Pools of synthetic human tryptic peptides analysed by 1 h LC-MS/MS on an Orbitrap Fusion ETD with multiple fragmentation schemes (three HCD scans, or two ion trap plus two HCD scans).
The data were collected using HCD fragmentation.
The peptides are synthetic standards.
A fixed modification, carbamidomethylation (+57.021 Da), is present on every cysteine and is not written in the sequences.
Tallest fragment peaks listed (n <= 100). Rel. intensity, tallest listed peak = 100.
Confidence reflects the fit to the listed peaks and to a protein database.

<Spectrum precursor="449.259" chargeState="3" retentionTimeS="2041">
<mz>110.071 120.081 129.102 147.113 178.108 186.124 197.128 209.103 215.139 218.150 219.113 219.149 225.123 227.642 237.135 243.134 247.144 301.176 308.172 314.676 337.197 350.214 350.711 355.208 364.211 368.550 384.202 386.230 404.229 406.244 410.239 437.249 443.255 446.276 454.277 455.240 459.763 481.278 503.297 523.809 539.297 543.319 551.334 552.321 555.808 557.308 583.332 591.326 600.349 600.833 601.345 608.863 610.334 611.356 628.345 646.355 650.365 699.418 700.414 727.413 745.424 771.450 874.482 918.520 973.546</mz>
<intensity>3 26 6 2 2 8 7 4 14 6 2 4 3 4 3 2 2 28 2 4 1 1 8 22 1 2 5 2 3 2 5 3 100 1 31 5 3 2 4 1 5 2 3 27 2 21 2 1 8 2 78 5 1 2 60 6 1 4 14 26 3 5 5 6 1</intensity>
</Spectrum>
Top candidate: ELGKFAVFVHAK - 0.99
Chemical formula: C65H100N16O15
Monoisotopic mass: 1344.7554 Da
Bonds covered: 11 of 11
Order not shown by the fragments: none
Matched peaks:
m/z 110.07: imm(H)
m/z 120.08: imm(F)
m/z 129.10: y1-H2O
m/z 147.11: y1
m/z 178.11: y3^2
m/z 186.12: internal GK
m/z 209.10: internal HA
m/z 215.14: a2
m/z 218.15: y2
m/z 219.11: internal FA
m/z 219.15: internal VF-CO
m/z 225.12: b2-H2O
m/z 227.64: y4^2
m/z 237.14: internal VH
m/z 243.13: b2
m/z 247.14: internal VF
m/z 301.18: y5^2
m/z 308.17: internal VHA
m/z 314.68: b6-H2O^2
m/z 337.20: y3-H2O
m/z 350.71: y6^2
m/z 355.21: y3
m/z 364.21: b7-H2O^2
m/z 368.55: y10^3
m/z 384.20: internal FVH
m/z 386.23: y7^2
m/z 404.23: internal GKFA
m/z 406.24: y11^3
m/z 410.24: b4-H2O
m/z 437.25: y4-NH3
m/z 443.26: precursor-H2O^3
m/z 446.28: internal LGKF
m/z 454.28: y4
m/z 455.24: internal FVHA
m/z 459.76: y8^2
m/z 523.81: y9^2
m/z 552.32: y10^2
m/z 555.81: b10-H2O^2
m/z 557.31: b5-H2O
m/z 591.33: b11-H2O^2
m/z 600.35: y11-NH3^2
m/z 601.35: y5
m/z 608.86: y11^2
m/z 628.35: b6-H2O
m/z 646.36: b6
m/z 700.41: y6
m/z 727.41: b7-H2O
m/z 745.42: b7
m/z 771.45: y7
m/z 874.48: b8-H2O
m/z 918.52: y8
m/z 973.55: b9-H2O